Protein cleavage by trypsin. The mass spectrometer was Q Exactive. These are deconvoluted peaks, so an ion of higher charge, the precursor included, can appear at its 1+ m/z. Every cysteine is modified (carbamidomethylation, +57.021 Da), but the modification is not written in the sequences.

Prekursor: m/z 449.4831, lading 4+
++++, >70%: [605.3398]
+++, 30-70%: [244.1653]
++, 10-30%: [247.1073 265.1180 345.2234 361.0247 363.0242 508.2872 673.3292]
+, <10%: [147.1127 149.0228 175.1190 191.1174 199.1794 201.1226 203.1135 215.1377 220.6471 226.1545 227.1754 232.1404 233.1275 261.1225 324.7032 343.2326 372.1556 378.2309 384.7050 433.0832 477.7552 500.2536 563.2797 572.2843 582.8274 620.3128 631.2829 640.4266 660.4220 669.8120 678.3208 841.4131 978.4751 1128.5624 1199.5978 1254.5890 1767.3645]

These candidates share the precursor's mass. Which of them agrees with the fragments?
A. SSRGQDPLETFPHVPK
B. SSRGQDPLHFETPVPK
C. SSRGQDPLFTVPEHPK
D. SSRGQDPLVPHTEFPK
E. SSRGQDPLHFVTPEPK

B fits best.

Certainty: 99%
Ion assignments: 147.1127 y1 +K; 244.1653 y2 +P; 343.2326 y3 +V; 220.6471 y4++ +P; 477.7552 y8++; 582.8274 y10++ +PL; 631.2829 b6; 841.4131 b8 +PL; 978.4751 b9 +H; 563.2797 b10++ +F; 1254.5890 b11 +E; 678.3208 b12++ +T; 226.1545 y2-H2O; 669.8120 b12-NH3++